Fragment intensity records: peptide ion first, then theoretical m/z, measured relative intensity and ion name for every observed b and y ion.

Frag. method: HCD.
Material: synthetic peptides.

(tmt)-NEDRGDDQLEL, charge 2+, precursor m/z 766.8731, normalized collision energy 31
132.102 1 y1+
261.145 2 y2+
344.213 4 b1+
374.229 1 y3+
458.720 27 b6++
473.256 7 b2+
502.287 2 y4+
516.233 100 b7++
580.263 21 b8++
588.283 14 b3+
636.805 21 b9++
701.326 60 b10++
744.384 3 b4+
916.432 2 b6+
945.464 8 y8+
1031.459 5 b7+
1060.491 3 y9+
1159.518 2 b8+
1189.533 1 y10+
1272.602 2 b9+

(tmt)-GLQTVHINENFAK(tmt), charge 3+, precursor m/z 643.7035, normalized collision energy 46
224.160 2 y2++
287.192 16 b1+
376.276 31 y1+
400.276 37 b2+
433.258 7 b6++
447.313 25 y2+
528.334 74 b3+
546.822 1 b8++
594.381 10 y3+
629.382 100 b4+
708.424 6 y4+
728.450 46 b5+
837.467 5 y5+
865.509 4 b6+
951.510 4 y6+
1064.594 1 y7+

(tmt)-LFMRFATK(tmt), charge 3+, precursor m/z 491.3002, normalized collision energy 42
239.165 3 y2++
343.254 76 b1+
376.276 61 y1+
389.236 32 b4++
426.269 3 y5++
462.770 4 b5++
477.323 78 y2+
490.323 100 b2+
491.789 5 y6++
498.289 4 b6++
548.361 61 y3+
548.812 5 b7++
565.323 18 y7++
621.363 30 b3+
695.429 43 y4+

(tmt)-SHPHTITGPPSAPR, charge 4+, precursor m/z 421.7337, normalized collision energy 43
175.119 66 y1+
227.634 4 b2++
264.150 4 y5++
272.172 18 y2+
317.202 22 b1+
343.209 5 y3+
344.690 33 b4++
395.214 21 b5++
430.241 29 y4+
454.261 100 b2+
527.294 60 y5+
530.790 5 b8++
551.314 5 b3+
579.317 3 b9++
688.373 5 b4+

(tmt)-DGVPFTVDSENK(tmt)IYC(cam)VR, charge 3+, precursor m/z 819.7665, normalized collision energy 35
175.119 34 y1+
274.187 5 y2+
345.197 33 b1+
402.219 47 b2+
434.218 7 y3+
501.287 100 b3+
534.315 3 y6++
591.337 19 y7++
597.281 10 y4+
655.858 3 y8++
699.374 81 y9++
710.365 7 y5+
745.408 12 b5+
756.888 7 y10++
806.422 7 y11++
846.456 10 b6+
856.946 7 y12++
874.467 10 b12++
930.480 5 y13++
931.009 9 b13++
945.524 3 b7+
979.006 53 y14++
1012.541 5 b14++
1057.051 9 y16++
1060.551 16 b8+
1067.623 2 y6+
1092.556 3 b15++
1142.090 7 b16++
1181.666 2 y7+
1276.626 2 b10+
1310.709 2 y8+
1397.741 5 y9+
1512.768 5 y10+
1611.836 2 y11+
1712.884 2 y12+
1957.005 3 y14+

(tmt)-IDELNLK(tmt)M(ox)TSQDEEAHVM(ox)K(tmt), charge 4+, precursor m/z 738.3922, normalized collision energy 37
311.693 11 y3++
343.254 23 b1+
376.276 77 y1+
380.223 93 y4++
415.741 55 y5++
458.281 48 b2+
480.263 14 y6++
523.311 100 y2+
544.784 16 y7++
587.324 32 b3+
602.297 7 y8++
622.380 82 y3+
642.900 86 b7++
700.408 25 b4+
709.843 18 y10++
716.418 30 b8++
759.438 23 y4+
766.942 11 b9++
777.063 23 b16+++
788.748 11 y16+++
810.086 7 b17+++
810.458 25 b10++
814.451 30 b5+
830.476 7 y5+
874.487 11 b11++
927.535 14 b6+
932.000 25 b12++
996.522 16 b13++
1061.043 43 b14++
1096.562 41 b15++

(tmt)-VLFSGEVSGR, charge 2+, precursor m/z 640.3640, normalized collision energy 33
175.119 29 y1+
232.140 5 y2+
319.172 6 y3+
329.239 100 b1+
418.241 49 y4+
442.323 44 b2+
547.283 2 y5+
589.391 22 b3+
604.305 11 y6+
676.423 13 b4+
691.337 24 y7+
733.445 11 b5+
838.405 33 y8+
862.487 50 b6+
951.489 59 y9+
961.556 18 b7+
1048.588 8 b8+
1105.609 8 b9+

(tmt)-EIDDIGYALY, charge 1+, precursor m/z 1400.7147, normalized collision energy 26
359.213 8 b1+
472.297 10 b2+
587.324 33 b3+
702.351 75 b4+
815.435 57 b5+
872.456 35 b6+
1035.520 68 b7+
1106.557 97 b8+
1219.641 100 b9+

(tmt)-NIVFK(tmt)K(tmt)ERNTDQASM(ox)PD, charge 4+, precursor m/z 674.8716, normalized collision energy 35
231.098 100 y2+
344.213 1 b1+
378.133 2 y3+
457.297 2 b2+
556.366 1 b3+
640.066 1 b10+++
678.409 38 b11+++
721.095 17 b12+++
744.774 23 b13+++
773.784 47 b14+++
822.796 15 b15+++
1017.109 3 b11++
1081.138 1 b12++
1116.657 1 b13++
1160.173 2 b14++

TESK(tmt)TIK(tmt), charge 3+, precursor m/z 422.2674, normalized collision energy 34
231.098 23 b2+
318.130 3 b3+
338.197 1 b4++
376.276 70 y1+
474.336 14 y4++
489.360 26 y2+
517.852 100 y5++
582.374 9 y6++
590.407 19 y3+
675.387 3 b4+
776.435 1 b5+